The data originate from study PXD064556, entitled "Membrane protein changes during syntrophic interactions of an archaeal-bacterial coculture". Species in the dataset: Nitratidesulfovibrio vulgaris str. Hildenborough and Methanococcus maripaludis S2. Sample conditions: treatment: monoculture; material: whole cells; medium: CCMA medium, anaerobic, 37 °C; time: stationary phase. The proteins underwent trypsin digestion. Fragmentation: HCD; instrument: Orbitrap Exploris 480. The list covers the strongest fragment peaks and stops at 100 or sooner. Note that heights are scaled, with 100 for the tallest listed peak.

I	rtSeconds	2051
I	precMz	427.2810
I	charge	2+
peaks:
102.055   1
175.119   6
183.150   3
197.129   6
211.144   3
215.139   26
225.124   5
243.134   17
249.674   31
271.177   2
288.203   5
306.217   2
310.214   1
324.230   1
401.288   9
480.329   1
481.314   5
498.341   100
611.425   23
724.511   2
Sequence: ELLPLLR
Match probability: 85%
Other contenders: ELIPILR (15%)
Mass alone cannot separate the I and L versions.
Chemical formula: C40H72N10O10 | Precursor mass error: +4.9 ppm | Bond coverage: 6 of 6 | Protein's organism: Methanococcus maripaludis | Precursor neutral mass: 852.547 Da
Labelled peaks for the first candidate: 102.055 a1; 175.119 y1; 183.150 internal LP-28; 211.144 internal LP; 215.139 a2; 225.124 b2-18; 243.134 b2; 249.674 y4^2+; 271.177 y2-17; 288.203 y2; 306.217 y5^2+; 324.230 internal LLP; 401.288 y3; 480.329 y4-18; 481.314 y4-17; 498.341 y4; 611.425 y5; 724.511 y6